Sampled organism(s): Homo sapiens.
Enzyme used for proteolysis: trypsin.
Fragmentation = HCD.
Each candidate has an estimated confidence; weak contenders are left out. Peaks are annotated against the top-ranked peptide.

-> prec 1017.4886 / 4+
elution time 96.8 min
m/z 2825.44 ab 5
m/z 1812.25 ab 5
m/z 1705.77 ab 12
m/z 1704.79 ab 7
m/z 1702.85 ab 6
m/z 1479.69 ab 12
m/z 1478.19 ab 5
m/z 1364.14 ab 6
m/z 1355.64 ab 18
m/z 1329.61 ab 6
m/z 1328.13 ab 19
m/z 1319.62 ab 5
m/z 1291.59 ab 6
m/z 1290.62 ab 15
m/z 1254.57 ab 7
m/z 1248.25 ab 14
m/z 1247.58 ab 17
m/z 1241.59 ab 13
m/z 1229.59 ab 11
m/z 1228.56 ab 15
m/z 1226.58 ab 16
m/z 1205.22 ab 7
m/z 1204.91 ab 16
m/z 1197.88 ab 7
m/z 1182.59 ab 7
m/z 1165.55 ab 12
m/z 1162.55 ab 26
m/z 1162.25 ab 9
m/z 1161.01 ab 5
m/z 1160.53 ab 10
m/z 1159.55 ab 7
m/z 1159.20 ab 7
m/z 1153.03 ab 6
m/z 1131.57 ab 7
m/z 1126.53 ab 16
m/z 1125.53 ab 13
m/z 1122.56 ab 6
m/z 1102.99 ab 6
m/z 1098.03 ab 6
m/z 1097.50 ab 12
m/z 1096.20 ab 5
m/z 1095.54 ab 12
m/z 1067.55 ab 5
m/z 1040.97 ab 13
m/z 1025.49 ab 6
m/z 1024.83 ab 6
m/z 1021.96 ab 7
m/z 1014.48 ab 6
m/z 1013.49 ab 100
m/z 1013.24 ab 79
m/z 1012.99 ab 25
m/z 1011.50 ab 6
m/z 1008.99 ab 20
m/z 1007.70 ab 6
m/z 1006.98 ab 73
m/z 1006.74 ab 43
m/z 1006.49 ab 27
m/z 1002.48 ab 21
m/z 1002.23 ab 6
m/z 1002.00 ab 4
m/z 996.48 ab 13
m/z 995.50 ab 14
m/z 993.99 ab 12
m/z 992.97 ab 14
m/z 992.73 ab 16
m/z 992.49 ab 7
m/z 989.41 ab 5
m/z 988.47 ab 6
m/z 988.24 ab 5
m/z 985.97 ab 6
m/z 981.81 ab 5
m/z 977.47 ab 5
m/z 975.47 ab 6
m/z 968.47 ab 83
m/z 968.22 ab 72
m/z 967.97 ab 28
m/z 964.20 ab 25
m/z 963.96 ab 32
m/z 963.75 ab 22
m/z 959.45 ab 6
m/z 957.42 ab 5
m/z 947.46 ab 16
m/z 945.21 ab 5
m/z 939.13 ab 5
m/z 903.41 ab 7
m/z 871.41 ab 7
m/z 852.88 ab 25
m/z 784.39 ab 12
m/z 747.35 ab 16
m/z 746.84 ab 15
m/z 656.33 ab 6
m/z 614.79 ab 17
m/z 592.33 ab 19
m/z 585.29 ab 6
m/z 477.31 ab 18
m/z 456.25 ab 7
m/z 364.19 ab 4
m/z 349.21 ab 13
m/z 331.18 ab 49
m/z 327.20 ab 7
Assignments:
327.20,b3
349.21,y3
456.25,b4
477.31,y4
585.29,b5
592.33,y5
614.79,b11^2+
656.33,b6
746.84,y13^2+
747.35,y13^2+ isotope
784.39,b7
852.88,y15^2+
871.41,b8
903.41,y16^2+
967.97,y34^4+
968.22,y34^4+ isotope
968.47,y34^4+ 2nd isotope
996.48,y9
1012.99,parent-H2O^4+
1013.24,parent-NH3^4+
1013.49,parent-NH3^4+ isotope
1040.97,y18^2+
1067.55,b19^2+
1095.54,b10-H2O
1097.50,y19^2+
1122.56,b20-H2O^2+
1125.53,y10
1126.53,y10 isotope
1131.57,b20^2+
1153.03,y20-H2O^2+
1159.20,b31^3+
1228.56,b11
1247.58,y33^3+
1254.57,y11
1290.62,y22-H2O^2+
1319.62,y23-NH3^2+
1328.13,y23^2+
1355.64,y12
ID: TPKEEAQSLEDLAGFKELFQTPDHTEESTTDDKTTK (very strong)
Modifications: none
Matched intensity: 51%
Taxon: Homo sapiens